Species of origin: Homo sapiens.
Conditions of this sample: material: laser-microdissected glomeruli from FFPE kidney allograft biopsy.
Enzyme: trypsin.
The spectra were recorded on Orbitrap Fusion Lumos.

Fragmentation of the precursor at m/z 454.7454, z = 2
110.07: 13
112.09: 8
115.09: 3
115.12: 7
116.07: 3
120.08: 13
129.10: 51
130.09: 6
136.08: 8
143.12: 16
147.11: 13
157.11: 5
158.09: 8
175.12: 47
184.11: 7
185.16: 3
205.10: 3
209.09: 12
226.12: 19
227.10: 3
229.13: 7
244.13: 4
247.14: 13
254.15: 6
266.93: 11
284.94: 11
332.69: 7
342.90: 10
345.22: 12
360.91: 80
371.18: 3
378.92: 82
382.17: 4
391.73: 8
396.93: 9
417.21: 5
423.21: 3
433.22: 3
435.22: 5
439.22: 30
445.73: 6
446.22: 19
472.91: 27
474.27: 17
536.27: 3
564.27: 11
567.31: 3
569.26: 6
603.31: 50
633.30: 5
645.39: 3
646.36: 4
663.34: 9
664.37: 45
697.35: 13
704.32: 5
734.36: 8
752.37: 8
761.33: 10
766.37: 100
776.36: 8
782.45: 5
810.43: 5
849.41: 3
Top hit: K[+14.0157]YEEVAR - high
Modifications: methylation on K1
Formula: C40H65N11O13
Theoretical neutral mass: 907.4763 Da
Precursor mass error: -0.1 ppm
Explained intensity: 33%
Fragment ions: 175.12 is y1 +R, 345.22 is y3 +VA, 474.27 is y4 +E, 603.31 is y5 +E, 766.37 is y6 +Y, 435.22 is b3 +K[+14.0157]YE, 564.27 is b4 +E, 663.34 is b5 +V, 734.36 is b6 +A, 157.11 is y1-18, 158.09 is y1-17, 229.13 is y2-17, 417.21 is b3-18, 115.12 is a1, 536.27 is a4, 112.09 is imm. R-17, 136.08 is imm. Y